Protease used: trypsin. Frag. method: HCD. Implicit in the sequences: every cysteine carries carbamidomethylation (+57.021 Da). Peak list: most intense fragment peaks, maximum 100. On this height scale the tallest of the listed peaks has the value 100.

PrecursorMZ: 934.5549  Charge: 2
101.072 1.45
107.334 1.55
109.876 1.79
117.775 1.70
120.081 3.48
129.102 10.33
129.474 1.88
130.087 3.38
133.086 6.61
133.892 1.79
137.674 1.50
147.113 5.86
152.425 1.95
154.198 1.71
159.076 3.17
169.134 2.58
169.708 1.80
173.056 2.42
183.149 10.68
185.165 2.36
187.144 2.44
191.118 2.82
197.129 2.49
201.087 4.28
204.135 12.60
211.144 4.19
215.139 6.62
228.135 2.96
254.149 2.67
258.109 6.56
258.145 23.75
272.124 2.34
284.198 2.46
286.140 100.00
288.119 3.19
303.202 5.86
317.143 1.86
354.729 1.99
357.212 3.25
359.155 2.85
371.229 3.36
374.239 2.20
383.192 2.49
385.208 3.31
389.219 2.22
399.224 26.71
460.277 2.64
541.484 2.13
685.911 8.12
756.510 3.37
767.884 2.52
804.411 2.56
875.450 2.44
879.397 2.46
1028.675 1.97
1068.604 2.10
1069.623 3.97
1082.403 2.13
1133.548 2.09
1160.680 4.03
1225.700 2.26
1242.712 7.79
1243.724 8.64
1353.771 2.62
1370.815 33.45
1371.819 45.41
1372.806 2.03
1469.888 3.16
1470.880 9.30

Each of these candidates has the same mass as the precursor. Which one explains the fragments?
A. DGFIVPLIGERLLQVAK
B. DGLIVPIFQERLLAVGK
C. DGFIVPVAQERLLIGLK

DGLIVPIFQERLLAVGK, labeled B. Matches (b and y ions) = 2 for A, 12 for B and 2 for C.

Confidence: 99%
Interpreted peaks: 147.113 is y1, 204.135 is y2, 303.202 is y3, 374.239 is y4, 756.510 is y7, 1160.680 is y10, 1370.815 is y12, 685.911 is y12^2, 1469.888 is y13, 173.056 is b2, 286.140 is b3, 399.224 is b4, 129.102 is y1-H2O, 130.087 is y1-NH3, 357.212 is y4-NH3, 258.145 is a3, 371.229 is a4, 169.134 is int(VP-CO), 183.149 is int(PI-CO), 197.129 is int(VP), 211.144 is int(PI), 228.135 is int(AVG), 258.109 is int(QE), 284.198 is int(GLI), 389.219 is int(IFQ), 101.072 is immonium Q, 120.081 is immonium F, 1371.819 is y12 M+1